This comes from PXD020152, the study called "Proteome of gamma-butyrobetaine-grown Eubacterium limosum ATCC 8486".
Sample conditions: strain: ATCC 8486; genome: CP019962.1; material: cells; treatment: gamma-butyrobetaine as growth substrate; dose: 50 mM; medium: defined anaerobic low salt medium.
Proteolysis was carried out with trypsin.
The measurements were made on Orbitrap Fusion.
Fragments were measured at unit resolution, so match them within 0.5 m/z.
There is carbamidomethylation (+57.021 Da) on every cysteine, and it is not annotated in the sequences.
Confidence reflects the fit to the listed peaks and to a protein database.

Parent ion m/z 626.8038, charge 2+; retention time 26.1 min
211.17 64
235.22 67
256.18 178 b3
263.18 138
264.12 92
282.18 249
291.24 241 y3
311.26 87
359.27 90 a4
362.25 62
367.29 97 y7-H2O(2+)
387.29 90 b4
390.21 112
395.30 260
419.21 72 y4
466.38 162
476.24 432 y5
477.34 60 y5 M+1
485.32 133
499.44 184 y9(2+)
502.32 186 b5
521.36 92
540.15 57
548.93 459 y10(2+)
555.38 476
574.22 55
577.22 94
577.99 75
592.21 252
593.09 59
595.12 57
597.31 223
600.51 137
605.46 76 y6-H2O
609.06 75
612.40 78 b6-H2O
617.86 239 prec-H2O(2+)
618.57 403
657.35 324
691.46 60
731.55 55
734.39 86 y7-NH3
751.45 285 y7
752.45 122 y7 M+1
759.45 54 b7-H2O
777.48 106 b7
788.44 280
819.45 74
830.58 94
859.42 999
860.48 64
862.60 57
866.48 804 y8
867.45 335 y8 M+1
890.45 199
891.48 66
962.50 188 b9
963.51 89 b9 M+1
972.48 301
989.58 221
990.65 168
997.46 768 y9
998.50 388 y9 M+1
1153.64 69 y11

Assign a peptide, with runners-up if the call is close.
VGVMDQFGQSGK
Conf.: 99%

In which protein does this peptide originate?
Transketolase (B2M23_06035, A0AAC9W2G8), residues 274 to 285 (shared; other genes: 1).

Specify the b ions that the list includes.
b3, b4, b5, b7 and b9.